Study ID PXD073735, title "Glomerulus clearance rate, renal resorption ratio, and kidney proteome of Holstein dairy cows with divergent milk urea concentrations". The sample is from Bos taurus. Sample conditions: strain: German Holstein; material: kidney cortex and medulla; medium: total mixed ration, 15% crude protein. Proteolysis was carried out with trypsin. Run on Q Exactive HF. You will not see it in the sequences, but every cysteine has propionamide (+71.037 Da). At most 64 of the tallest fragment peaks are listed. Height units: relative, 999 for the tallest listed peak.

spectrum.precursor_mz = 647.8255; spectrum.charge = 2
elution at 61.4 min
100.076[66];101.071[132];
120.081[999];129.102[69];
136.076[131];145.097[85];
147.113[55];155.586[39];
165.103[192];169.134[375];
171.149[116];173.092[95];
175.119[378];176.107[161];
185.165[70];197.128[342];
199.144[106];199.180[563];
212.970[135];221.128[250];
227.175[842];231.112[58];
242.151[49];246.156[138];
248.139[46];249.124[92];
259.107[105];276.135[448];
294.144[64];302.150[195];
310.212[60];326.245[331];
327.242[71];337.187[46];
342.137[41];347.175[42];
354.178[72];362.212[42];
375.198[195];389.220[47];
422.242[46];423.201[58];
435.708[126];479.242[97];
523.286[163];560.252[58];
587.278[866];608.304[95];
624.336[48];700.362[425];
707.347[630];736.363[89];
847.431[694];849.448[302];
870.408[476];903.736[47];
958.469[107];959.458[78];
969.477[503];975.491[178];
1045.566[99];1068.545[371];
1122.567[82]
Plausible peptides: {"ATFQFLPDEAR": "99%"}
Modified residues: none
Chemical formula: C59H87N15O18
Theoretical neutral mass: 1293.6354 Da
Precursor mass error: +0.8 ppm
Intensity explained: 37%
Backbone bonds with an ion: 8 of 10
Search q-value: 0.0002
Fragment matches:
100.076[66] ?;101.071[132] imm. Q;
120.081[999] imm. F;129.102[69] ?;
136.076[131] ?;145.097[85] a2;
147.113[55] ?;155.586[39] ?;
165.103[192] ?;169.134[375] ?;
171.149[116] ?;173.092[95] b2;
175.119[378] y1;176.107[161] ?;
185.165[70] ?;197.128[342] ?;
199.144[106] ?;199.180[563] ?;
212.970[135] ?;221.128[250] ?;
227.175[842] ?;231.112[58] ?;
242.151[49] ?;246.156[138] y2;
248.139[46] ?;249.124[92] ?;
259.107[105] ?;276.135[448] ?;
294.144[64] y5 2+;302.150[195] b3-H2O;
310.212[60] ?;326.245[331] ?;
327.242[71] ?;337.187[46] ?;
342.137[41] ?;347.175[42] ?;
354.178[72] ?;362.212[42] ?;
375.198[195] y3;389.220[47] internal QFL;
422.242[46] ?;423.201[58] internal FQF;
435.708[126] ?;479.242[97] y8-H2O 2+;
523.286[163] ?;560.252[58] ?;
587.278[866] y5;608.304[95] ?;
624.336[48] ?;700.362[425] y6;
707.347[630] ?;736.363[89] ?;
847.431[694] y7;849.448[302] ?;
870.408[476] ?;903.736[47] ?;
958.469[107] y8-NH3;959.458[78] ?;
969.477[503] ?;975.491[178] y8;
1045.566[99] ?;1068.545[371] ?;
1122.567[82] y9